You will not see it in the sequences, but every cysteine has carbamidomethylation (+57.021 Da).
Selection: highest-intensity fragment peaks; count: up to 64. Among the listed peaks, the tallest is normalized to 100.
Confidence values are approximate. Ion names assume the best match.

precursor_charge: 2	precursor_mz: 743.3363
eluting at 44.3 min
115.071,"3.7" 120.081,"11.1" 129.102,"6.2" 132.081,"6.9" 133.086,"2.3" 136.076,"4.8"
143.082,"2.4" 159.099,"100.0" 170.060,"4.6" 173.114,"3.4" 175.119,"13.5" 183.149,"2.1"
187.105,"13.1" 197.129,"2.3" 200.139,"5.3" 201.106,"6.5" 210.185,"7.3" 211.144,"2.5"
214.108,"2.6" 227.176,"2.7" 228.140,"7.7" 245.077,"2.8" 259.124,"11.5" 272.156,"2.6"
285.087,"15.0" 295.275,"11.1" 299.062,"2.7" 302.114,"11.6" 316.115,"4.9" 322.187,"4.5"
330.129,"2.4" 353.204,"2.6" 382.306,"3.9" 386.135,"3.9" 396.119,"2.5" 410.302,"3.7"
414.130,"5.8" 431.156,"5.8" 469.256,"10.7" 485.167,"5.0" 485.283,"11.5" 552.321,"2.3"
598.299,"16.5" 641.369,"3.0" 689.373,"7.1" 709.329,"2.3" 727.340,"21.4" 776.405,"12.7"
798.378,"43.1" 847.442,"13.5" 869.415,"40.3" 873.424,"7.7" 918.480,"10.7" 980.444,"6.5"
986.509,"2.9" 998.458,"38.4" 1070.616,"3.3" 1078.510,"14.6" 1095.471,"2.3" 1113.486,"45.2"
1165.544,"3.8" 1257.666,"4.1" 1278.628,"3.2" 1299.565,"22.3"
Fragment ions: 175.119: y1 +R; 322.187: y2 +F; 469.256: y3 +F; 598.299: y4 +E; 727.340: y5 +E; 798.378: y6 +A; 869.415: y7 +A; 998.458: y8 +E; 1113.486: y9 +D; 1299.565: y10 +W; 187.105: b2 +SV; 709.329: y5-H2O; 980.444: y8-H2O; 1095.471: y9-H2O; 143.082: int. AA; 245.077: int. DE; 302.114: int. WD; 316.115: int. DEA; 330.129: int. AEE; 431.156: int. WDE; 120.081: imm F
Plausible peptides:
  SVWDEAAEEFFR (almost certain, 99%)
PTMs: none | Calculated mass: 1484.6572 Da | Mass error: +0.6 ppm | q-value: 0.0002 | Source protein: rRNA methyltransferase 1, mitochondrial (LOC112294482, A0A2K1J4B0) | Location: 83-94 | Neutral mass: 1484.658 Da | Residues the ladder does not order: S1-V2

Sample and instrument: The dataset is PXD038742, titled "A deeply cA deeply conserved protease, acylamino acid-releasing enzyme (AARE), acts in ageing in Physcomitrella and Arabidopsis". Sample details: organism: Physcomitrella patens. The proteins had been digested by trypsin. Measured on Q Exactive.